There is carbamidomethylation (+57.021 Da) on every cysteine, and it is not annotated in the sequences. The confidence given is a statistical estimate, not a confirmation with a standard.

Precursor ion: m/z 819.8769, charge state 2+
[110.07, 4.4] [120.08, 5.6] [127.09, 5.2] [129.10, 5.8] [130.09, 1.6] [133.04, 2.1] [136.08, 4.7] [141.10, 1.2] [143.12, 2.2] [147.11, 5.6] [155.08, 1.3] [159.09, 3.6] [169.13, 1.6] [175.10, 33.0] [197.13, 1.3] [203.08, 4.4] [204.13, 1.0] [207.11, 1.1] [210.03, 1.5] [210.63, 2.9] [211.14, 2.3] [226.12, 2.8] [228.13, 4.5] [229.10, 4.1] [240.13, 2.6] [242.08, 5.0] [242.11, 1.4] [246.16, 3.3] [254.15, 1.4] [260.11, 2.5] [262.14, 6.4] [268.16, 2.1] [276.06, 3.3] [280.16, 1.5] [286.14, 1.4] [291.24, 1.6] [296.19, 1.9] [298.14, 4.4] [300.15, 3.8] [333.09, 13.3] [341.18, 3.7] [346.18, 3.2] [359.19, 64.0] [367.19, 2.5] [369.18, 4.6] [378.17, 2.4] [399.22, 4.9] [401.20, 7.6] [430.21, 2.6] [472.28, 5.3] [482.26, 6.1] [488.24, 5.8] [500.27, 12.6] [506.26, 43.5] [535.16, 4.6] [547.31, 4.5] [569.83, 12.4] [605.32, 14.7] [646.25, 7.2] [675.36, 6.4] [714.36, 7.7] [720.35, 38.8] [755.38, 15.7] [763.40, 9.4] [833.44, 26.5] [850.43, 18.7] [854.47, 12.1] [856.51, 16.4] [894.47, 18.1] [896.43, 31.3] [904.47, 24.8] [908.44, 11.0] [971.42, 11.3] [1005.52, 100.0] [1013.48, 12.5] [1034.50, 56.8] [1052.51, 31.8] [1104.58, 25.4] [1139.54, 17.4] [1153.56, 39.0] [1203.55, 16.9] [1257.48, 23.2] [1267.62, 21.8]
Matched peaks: y1 +K 147.11 | y2 +D 262.14 | y3 +P 359.19 | y4 +F 506.26 | y5 +V 605.32 | y6 +D 720.35 | y7 +I 833.44 | y9 +TA 1005.52 | b2 +AM 203.08 | b3 +G 260.11 | b5 +CD 535.16 | y1-H2O 129.10 | y1-NH3 130.09 | y3-H2O 341.18 | y4-H2O 488.24 | internal AID 300.15 | internal GCD 333.09 | internal AIDV 399.22 | internal TAID 401.20 | F immonium 120.08 | C(cam) immonium 133.04
Best hit: AMGCDVTAIDVFPDK, high, 99%
Mods: only the fixed ones
Matched intensity: 38%
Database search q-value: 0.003
Protein: Enoyl reductase (ER) domain-containing protein (PPAR00522_LOCUS15430, A0A7S0VAU5)
Neutral mass: 1637.739 Da
Cleavage: one end was not made by the enzyme
Stretches of unproven order: A1-M2, C4-D5, T7-A8

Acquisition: This one is from Polytomella sp. SAG 198.80. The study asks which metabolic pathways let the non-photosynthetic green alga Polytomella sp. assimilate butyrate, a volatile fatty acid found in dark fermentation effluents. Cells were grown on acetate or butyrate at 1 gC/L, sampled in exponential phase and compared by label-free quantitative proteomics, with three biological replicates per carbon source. Recorded for this sample: strain: SAG 198.80; material: cells; medium: HBP medium with butyrate (1 gC/L); time: exponential growth phase. Proteins were cut into peptides with trypsin. The instrument used was Q Exactive HF.